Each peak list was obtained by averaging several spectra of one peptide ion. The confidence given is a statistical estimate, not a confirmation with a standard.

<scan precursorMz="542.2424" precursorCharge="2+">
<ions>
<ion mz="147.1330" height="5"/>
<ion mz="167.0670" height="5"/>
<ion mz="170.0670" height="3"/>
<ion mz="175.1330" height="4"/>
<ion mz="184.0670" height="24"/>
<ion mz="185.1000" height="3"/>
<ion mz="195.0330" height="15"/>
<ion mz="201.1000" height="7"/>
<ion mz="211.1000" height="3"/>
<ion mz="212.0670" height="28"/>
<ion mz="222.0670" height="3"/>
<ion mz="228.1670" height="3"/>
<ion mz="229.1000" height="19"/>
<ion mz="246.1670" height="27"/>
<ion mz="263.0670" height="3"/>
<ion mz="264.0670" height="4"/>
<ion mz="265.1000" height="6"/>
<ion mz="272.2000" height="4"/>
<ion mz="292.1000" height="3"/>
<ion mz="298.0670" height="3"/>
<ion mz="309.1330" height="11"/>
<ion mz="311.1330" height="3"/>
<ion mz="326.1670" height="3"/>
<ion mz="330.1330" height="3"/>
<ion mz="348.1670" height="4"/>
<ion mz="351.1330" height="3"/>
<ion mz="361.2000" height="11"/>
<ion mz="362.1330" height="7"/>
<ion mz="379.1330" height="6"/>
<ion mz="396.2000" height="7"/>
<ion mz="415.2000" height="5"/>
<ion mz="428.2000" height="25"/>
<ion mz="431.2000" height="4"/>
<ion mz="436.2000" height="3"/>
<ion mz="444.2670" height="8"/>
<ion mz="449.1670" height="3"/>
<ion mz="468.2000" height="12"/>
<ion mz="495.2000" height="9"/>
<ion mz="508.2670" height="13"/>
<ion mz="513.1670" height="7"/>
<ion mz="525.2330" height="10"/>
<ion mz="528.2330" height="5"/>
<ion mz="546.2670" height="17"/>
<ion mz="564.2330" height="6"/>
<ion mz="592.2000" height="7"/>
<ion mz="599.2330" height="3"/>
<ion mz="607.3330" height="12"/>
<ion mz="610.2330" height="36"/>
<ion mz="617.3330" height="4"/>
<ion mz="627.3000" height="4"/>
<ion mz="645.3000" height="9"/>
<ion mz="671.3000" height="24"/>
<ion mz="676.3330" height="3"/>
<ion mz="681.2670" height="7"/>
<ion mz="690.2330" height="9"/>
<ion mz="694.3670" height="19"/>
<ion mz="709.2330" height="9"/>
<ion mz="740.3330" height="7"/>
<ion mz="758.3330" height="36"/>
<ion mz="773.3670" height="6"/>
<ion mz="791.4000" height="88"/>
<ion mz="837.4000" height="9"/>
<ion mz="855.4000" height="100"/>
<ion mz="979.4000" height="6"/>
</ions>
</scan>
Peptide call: NNPSYM[+15.9949]DVK [0.99]
Molecular formula: C45H70N12O17S; Calculated mass: 1082.4703 Da; Explained intensity: 50%; Bond coverage: 4 of 8; Source protein: Microsomal triglyceride transfer protein large subunit (Mttp, D4A1W8); Protein's organism: Rattus norvegicus
Peaks accounted for:
361.2000	y(3)
671.3000	y(5)
758.3330	y(6)
855.4000	y(7)
428.2000	y(7)²⁺
229.1000	b(2)
228.1670	y(2)-H2O
740.3330	y(6)-H2O
791.4000	y(7)-CH4SO
837.4000	y(7)-H2O
396.2000	y(7)-CH4SO²⁺
212.0670	b(2)-NH3
201.1000	a(2)
362.1330	M[+15.9949]DV internal
513.1670	SYM[+15.9949]D internal

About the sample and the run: Source species: Rattus norvegicus. Peptides were fragmented with CID.